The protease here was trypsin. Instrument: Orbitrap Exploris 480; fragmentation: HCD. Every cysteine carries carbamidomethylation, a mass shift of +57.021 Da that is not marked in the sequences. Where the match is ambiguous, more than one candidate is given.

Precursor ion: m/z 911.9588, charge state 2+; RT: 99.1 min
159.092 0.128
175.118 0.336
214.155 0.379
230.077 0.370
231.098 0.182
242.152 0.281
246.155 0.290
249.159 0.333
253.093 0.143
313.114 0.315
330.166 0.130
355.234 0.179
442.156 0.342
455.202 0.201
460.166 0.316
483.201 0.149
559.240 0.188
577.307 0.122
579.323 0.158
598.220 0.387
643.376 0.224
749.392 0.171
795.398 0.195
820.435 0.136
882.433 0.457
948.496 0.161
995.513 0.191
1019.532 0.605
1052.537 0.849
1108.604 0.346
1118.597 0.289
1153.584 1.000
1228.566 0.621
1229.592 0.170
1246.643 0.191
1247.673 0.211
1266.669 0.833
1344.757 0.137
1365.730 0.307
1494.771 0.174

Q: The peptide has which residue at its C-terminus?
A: R = arginine.

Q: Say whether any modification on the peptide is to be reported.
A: No, none to report.

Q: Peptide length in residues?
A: Number of residues: 17.

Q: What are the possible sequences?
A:
1. YLNDAQVAQATAGMLTR [very high]

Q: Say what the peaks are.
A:
  175.118 y(1)
  249.159 a(2)
  559.240 b(5)-H2O
  577.307 y(5)
  749.392 y(7)
  820.435 y(8)
  948.496 y(9)
  1019.532 y(10)
  1118.597 y(11)
  1229.592 b(12)-NH3
  1246.643 y(12)

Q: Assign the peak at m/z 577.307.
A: At m/z 577.307: y(5), corresponding to the last 5 residues (GMLTR), charge 1+.

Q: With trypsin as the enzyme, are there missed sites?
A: None were missed.